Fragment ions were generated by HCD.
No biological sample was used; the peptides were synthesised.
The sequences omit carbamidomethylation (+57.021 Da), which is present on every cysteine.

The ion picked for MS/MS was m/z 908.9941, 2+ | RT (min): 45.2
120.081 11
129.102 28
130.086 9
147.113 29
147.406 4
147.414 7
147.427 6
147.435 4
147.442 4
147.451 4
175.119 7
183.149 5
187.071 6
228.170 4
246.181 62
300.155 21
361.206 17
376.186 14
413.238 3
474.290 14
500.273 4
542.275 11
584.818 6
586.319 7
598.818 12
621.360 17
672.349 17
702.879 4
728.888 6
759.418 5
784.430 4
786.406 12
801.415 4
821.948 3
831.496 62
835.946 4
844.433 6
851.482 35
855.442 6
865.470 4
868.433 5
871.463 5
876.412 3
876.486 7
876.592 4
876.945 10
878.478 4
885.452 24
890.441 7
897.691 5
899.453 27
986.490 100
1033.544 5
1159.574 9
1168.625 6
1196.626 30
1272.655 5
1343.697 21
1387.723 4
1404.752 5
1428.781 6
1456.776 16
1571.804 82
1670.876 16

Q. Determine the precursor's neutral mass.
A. In daltons, 1815.974, from (m/z − 1.00728) × 2.

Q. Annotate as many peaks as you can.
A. [(986.490, "b9"), (1571.804, "b14"), (246.181, "y2"), (831.496, "y7"), (851.482, "y15^2"), (1196.626, "b11"), (147.113, "y1"), (129.102, "y1-18"), (1343.697, "b12"), (300.155, "b3"), (621.360, "y5"), (361.206, "y3"), (672.349, "b12^2"), (1670.876, "b15"), (1456.776, "b13"), (474.290, "y4"), (376.186, "internal FLD"), (598.818, "b11^2"), (786.406, "b14^2"), (120.081, "Imm-F"), (542.275, "b10^2"), (130.086, "y1-17"), (586.319, "internal PIFLD"), (187.071, "b2"), (728.888, "b13^2"), (1428.781, "a13"), (1168.625, "a11"), (759.418, "y13^2"), (871.463, "b8"), (1404.752, "y12"), (1387.723, "y12-17"), (784.430, "b7"), (835.946, "b15^2"), (228.170, "y2-18"), (500.273, "b5"), (702.879, "y12^2"), (413.238, "b4")]

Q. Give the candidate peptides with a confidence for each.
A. DALLSQRSDPIFLDVK, very high, 99%

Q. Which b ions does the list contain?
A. b2, b3, b4, b5, b7, b8, b9, b10, b11, b12, b13, b14 and b15.